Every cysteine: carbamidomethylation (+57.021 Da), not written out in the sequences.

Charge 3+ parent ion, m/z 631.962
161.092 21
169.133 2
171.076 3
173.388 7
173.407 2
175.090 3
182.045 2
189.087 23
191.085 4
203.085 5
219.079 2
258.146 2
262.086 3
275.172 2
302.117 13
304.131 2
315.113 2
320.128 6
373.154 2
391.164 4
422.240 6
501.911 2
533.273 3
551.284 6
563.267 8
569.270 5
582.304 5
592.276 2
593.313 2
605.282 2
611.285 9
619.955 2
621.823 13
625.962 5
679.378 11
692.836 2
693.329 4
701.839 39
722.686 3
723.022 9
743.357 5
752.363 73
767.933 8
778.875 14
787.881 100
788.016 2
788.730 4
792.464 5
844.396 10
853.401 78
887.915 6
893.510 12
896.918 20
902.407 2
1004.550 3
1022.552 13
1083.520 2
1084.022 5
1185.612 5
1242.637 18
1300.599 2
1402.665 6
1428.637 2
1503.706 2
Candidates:
* TSMATCGYETIKEFQK - 0.99
Molecular formula: C81H128N20O28S2
Bonds covered: 14 of 15
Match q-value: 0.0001
From protein: Putative oxidoreductase (FEAC_05060, A0A0D8FWX2)
Protein positions: 346-361
Precursor neutral mass: 1892.864 Da
Stretches of unproven order: Q15-K16
What each peak is:
- 275.17: y2
- 422.24: y3
- 551.28: y4
- 679.38: y5
- 792.46: y6
- 893.51: y7
- 1022.55: y8
- 1185.61: y9
- 593.31: y9++
- 1242.64: y10
- 621.82: y10++
- 1402.67: y11
- 701.84: y11++
- 1503.71: y12
- 752.36: y12++
- 787.88: y13++
- 853.40: y14++
- 569.27: y14+++
- 896.92: y15++
- 189.09: b2
- 320.13: b3
- 391.16: b4
- 258.15: y2-NH3
- 533.27: y4-H2O
- 1004.55: y8-H2O
- 692.84: y11-H2O++
- 693.33: y11-NH3++
- 743.36: y12-H2O++
- 778.88: y13-H2O++
- 844.40: y14-H2O++
- 887.92: y15-H2O++
- 171.08: b2-H2O
- 302.12: b3-H2O
- 373.15: b4-H2O
- 161.09: a2
- 625.96: prec-H2O+++
- 175.09: int MA-CO
- 191.09: int SM-CO
- 203.09: int MA
- 219.08: int SM
- 262.09: int TC
- 304.13: int MAT

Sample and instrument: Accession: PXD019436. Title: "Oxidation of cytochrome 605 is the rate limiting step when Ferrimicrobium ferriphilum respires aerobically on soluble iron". Taxon: Ferrimicrobium acidiphilum DSM 19497. Sample details: run type: fraction series; strain: DSM 19497; material: cells; fraction: basic reverse phase fraction 09. Digestion enzyme: trypsin. These are HCD spectra acquired on Orbitrap Fusion.